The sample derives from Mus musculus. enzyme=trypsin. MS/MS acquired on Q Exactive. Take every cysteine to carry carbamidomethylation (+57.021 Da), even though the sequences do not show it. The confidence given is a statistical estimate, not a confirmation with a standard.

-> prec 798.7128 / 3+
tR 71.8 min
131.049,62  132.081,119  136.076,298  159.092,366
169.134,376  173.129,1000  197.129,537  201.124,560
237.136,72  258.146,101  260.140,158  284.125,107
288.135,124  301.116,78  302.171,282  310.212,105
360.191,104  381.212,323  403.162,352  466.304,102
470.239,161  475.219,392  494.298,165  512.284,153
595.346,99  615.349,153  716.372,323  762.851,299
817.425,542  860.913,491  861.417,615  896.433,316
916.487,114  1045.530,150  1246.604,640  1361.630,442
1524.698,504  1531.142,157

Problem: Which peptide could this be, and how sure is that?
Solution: {"SLTWDAPVYDGGSEVTGFHVEK": 0.99}

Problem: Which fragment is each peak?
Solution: 136.076 = imm(Y) | 159.092 = imm(W) | 169.134 = int(PV-CO) | 173.129 = a2 | 197.129 = int(PV) | 201.124 = b2 | 237.136 = int(HV) | 258.146 = y2-H2O | 260.140 = int(TW-CO) | 284.125 = int(DAP) | 288.135 = int(TW) | 302.171 = b3 | 360.191 = int(PVY) | 403.162 = int(TWD) | 470.239 = b4-H2O | 475.219 = int(PVYD) | 512.284 = y4 | 716.372 = y6 | 762.851 = y14++ | 817.425 = y7 | 860.913 = y16++ | 861.417 = y16++ M+1 | 896.433 = y17++ | 916.487 = y8 | 1045.530 = y9 | 1246.604 = y12 | 1361.630 = y13 | 1524.698 = y14

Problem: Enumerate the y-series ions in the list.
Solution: y4, y6, y7, y8, y9, y12, y13, y14, y16 and y17.

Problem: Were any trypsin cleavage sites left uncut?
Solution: Zero.